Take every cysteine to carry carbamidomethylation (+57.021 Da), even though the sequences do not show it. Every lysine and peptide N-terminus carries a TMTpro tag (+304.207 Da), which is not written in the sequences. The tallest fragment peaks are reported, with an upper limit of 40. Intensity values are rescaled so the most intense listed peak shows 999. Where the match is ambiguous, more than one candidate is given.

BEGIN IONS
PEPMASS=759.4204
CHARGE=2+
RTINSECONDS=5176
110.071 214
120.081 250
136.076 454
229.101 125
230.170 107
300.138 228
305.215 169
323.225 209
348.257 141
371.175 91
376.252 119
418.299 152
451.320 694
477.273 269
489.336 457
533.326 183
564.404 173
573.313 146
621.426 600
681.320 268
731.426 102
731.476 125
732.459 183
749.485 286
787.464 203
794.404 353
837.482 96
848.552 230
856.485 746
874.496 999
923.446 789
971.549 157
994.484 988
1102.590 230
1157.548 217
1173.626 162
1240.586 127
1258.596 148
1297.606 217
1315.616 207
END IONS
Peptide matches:
  ALPSNSPMAALAA (prob. 99%)
Modified residues: only the fixed ones
Chemical formula: C60[13C]7H113N15[15N]2O20S
Monoisotopic mass: 1516.8244 Da
Precursor error: +1.2 ppm
Bond coverage: 7 of 12
Protein: Vesicle-associated membrane protein-associated protein B (Vapb, Q9Z269)
Precursor neutral mass: 1516.826 Da
Peptide ends: one end was not made by the enzyme
What each peak is: {"int PMA": 300.138, "whole tag": 305.215, "a1": 348.257, "int PMAA": 371.175, "b1": 376.252, "b2": 489.336, "b5": 787.464, "b6-H2O": 856.485, "b6": 874.496, "b7": 971.549, "b8": 1102.590, "b9": 1173.626}

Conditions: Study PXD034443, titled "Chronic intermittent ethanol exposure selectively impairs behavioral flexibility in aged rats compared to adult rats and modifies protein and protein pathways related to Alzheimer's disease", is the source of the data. Material from Rattus norvegicus was analysed. Conditions of this sample: material: hippocampus; time: aged (70 weeks old at start); tmt mix: ethanol gavage and water gavage rats; fraction: 7. Proteins were digested with trypsin. MS/MS acquired on Q Exactive HF.